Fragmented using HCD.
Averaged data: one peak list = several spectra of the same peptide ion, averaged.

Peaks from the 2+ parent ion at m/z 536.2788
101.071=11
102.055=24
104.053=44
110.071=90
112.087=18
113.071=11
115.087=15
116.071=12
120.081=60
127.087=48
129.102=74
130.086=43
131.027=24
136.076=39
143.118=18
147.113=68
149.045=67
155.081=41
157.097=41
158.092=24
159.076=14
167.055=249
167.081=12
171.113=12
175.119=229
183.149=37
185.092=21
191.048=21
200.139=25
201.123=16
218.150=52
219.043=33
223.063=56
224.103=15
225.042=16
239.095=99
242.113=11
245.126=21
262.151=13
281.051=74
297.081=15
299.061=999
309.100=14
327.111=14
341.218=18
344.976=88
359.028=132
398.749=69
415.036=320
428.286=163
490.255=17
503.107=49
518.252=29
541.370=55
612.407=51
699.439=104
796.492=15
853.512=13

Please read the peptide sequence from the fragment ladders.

Neutral mass 1070.543 Da (precursor m/z 536.2788, 2+).

With water plus a proton (19.018) as the starting point, the y ladder from the C-terminus reads:
y1 147.113: +128.095 = K
y2 218.150: +71.037 = A
y4 428.286: +210.136 = possibly L/I + P
y5 541.370: +113.084 = L/I
y6 612.407: +71.037 = A
y7 699.439: +87.032 = S
y8 796.492: +97.053 = P
y9 853.512: +57.020 = G
From the end of the y ladder to the whole peptide (MH+): 218.04 = possibly C + D

These steps get as far as {218.04}GPSAL{210.136}AK, leaving the gaps open. Each L may be isoleucine.

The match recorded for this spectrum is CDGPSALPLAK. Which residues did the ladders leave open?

CD weighs 218.036, for the gap of 218.04.
PL weighs 210.137, for the gap of 210.136.
Total: 1070.543 Da calculated, 1070.543 Da from the precursor.

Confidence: 0.99
Peak identities:
129.102 y_1-H2O
130.086 y_1-NH3
147.113 y_1
191.048 a_2
200.139 y_2-H2O
201.123 y_2-NH3
218.150 y_2
219.043 b_2
341.218 y_7-H2O++
398.749 y_8++
428.286 y_4
541.370 y_5
612.407 y_6
699.439 y_7
796.492 y_8
853.512 y_9